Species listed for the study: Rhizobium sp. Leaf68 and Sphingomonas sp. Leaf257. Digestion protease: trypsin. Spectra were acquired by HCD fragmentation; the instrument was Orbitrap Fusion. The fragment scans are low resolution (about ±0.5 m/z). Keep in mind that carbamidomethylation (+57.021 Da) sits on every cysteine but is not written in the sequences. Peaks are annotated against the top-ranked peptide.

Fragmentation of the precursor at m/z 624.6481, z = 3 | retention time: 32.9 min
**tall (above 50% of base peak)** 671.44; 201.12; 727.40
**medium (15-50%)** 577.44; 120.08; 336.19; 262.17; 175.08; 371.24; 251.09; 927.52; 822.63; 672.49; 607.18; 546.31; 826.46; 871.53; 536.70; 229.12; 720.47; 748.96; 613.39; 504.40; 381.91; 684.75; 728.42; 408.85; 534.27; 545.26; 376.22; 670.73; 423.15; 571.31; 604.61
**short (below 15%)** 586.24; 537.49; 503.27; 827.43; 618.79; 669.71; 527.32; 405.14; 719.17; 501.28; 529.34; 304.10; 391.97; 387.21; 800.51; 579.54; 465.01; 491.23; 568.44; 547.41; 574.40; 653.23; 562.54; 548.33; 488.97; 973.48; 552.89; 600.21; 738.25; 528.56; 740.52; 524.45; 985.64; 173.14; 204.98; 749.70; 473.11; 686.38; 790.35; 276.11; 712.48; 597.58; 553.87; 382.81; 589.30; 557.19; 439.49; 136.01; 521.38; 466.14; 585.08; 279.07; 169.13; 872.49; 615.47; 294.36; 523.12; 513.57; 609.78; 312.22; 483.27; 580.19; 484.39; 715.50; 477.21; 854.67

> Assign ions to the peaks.
574.40: y5
671.44: y6 +P
336.19: y6²⁺
800.51: y7 +E
871.53: y8 +A
985.64: y9 +N
577.44: y11²⁺ +PA
748.96: y15²⁺
822.63: y16²⁺ +M[Oxidation]
229.12: b2 +DI
376.22: b3 +M[Oxidation]
501.28: b10²⁺
201.12: a2
672.49: y6 M+1
872.49: y8 M+1

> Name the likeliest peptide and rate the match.
DIM[Oxidation]GATNPANAEPGTIRK (confidence 99%)

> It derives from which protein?
Nucleoside diphosphate kinase (ndk, A0A7Y7QU63, Sphingomonas sanguinis), residues 88 to 105 (shared; other genes: 1).